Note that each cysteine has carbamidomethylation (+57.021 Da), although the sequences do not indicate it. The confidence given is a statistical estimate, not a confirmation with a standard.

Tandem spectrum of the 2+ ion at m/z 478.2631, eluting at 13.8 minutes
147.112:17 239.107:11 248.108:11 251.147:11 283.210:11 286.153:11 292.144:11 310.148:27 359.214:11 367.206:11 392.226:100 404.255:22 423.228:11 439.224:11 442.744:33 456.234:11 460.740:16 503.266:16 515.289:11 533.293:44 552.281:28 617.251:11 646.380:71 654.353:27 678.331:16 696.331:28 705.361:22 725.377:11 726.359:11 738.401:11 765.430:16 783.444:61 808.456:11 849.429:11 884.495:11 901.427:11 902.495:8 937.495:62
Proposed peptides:
* ATHLESGLK, probability 99%
Mods: none | Precursor mass error: -1.9 ppm | Matched intensity: 61% | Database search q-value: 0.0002 | Taxon: Mus musculus | Neutral mass: 954.512 Da | Order not shown by the fragments: S6-G7
Matched peaks:
147.11: y1
404.26: y4
533.29: y5
646.38: y6
783.44: y7
392.23: y7²⁺
884.50: y8
442.74: y8²⁺
310.15: b3
423.23: b4
552.28: b5
696.33: b7
515.29: y5-H2O
765.43: y7-H2O
292.14: b3-H2O
678.33: b7-H2O

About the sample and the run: Source species: Mus musculus. The study asks how dysbiosis (altered gut flora, for example after antibiotic treatment) changes protein levels in mouse liver and kidney, focusing on drug-metabolizing enzymes and transporters relevant to pharmacokinetics. Digestion was done with trypsin. Mass spectrometer: TripleTOF 5600.